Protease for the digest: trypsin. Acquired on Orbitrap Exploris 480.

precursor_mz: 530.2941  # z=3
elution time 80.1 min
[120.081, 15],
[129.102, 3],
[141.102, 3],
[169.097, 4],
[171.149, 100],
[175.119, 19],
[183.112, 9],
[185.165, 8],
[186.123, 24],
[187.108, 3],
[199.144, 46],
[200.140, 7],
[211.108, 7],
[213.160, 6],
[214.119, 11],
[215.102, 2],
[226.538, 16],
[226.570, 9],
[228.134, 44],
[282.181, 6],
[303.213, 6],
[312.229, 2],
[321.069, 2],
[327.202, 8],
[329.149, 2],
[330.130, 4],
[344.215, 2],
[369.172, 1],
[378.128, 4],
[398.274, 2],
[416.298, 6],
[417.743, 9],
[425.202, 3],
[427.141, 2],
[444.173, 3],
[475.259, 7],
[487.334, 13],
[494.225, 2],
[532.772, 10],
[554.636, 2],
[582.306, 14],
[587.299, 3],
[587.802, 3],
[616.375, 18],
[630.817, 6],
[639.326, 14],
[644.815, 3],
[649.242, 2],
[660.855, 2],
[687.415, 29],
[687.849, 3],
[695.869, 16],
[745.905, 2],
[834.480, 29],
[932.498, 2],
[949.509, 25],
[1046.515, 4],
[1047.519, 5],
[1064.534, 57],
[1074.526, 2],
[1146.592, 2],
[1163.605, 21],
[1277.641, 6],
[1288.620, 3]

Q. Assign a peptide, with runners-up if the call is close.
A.
1. VVLNVDDFAEALKR | 99%

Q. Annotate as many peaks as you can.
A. 171.15 -> a2+, 1064.53 -> y9+, 199.14 -> b2+, 228.13 -> int(LN), 687.42 -> y6+, 834.48 -> y7+, 949.51 -> y8+, 186.12 -> int(NV-CO), 1163.61 -> y10+, 175.12 -> y1+, 616.38 -> y5+, 695.87 -> y12++, 120.08 -> imm F, 639.33 -> y11++, 582.31 -> y10++, 487.33 -> y4+, 214.12 -> int(NV), 532.77 -> y9++, 417.74 -> y7++, 185.17 -> int(VL-CO), 327.20 -> int(VLN), 200.14 -> y3-NH3++, 475.26 -> y8++, 1277.64 -> y11+, 630.82 -> y11-NH3++, 303.21 -> y2+, 213.16 -> int(VL), 416.30 -> y3+, 1047.52 -> y9-NH3+, 330.13 -> int(VDD), 378.13 -> int(DDF), 1046.52 -> y9-H2O+, 187.11 -> int(VD-CO), 444.17 -> int(NVDD), 312.23 -> b3+, 344.22 -> y6++, 215.10 -> int(VD)

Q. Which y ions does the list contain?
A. y1, y2, y3, y4, y5, y6, y7, y8, y9, y10, y11 and y12.

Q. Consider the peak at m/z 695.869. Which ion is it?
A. m/z 695.869 is due to y12++, that is, the last 12 residues (LNVDDFAEALKR), charge 2+.